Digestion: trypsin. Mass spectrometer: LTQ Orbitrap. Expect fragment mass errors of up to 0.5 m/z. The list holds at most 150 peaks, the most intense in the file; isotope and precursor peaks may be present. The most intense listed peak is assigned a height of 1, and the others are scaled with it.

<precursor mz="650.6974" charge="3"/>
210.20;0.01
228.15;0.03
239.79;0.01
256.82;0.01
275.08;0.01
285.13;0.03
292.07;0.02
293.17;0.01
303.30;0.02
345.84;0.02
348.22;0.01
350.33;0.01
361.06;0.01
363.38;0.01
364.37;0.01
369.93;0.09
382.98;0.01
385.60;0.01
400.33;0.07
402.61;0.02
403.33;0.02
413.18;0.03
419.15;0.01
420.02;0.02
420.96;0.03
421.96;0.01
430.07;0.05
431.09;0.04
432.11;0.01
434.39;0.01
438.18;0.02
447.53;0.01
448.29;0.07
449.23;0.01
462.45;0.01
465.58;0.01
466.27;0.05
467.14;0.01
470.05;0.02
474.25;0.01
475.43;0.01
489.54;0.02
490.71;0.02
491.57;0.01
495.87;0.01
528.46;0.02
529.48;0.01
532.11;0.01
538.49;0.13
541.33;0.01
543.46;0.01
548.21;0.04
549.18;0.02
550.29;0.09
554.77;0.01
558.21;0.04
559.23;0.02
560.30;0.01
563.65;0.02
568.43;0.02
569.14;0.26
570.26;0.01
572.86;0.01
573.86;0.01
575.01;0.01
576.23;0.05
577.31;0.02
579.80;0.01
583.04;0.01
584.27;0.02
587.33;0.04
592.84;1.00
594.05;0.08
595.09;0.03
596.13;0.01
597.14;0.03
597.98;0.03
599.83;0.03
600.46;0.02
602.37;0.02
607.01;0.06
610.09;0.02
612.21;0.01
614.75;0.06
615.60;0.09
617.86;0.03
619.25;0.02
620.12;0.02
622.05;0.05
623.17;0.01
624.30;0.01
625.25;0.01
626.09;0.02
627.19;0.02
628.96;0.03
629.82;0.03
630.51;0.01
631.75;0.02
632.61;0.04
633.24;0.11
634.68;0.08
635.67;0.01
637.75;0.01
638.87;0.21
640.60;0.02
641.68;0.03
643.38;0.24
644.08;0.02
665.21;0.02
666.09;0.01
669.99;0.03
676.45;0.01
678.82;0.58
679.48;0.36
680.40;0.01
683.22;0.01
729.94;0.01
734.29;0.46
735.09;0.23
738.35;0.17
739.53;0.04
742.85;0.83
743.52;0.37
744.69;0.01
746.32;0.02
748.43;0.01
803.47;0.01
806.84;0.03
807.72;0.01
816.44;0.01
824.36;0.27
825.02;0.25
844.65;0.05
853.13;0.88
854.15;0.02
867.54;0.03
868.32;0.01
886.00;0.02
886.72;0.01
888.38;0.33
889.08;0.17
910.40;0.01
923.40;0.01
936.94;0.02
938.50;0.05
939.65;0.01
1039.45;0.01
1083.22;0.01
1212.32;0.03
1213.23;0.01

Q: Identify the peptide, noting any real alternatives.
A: SSAGYQAPLHAEPIKPQR
Estimated probability: 0.99

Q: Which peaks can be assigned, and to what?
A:
369.93: y6^2
400.33: y3
466.27: b5
467.14: b5 13C
538.49: y9^2
550.29: y14^3 or b16^3
569.14: y15^3
576.23: b6-H2O
577.31: b6-H2O 13C
592.84: y16^3 or b17^3
643.38: y11^2
665.21: b7
666.09: b7 13C
678.82: y12^2
738.35: y6
739.53: y6 13C
742.85: y13^2
824.36: b16^2 or y14^2
853.13: y15^2
867.54: y7
888.38: y16^2 or b17^2
938.50: y8
939.65: y8 13C

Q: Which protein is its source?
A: Expressed protein (LOC_Os03g06980, Q10RA9), residues 121 to 138.

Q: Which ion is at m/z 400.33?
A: What appears at m/z 400.33 is y3, namely the last 3 residues (PQR), charge 1+.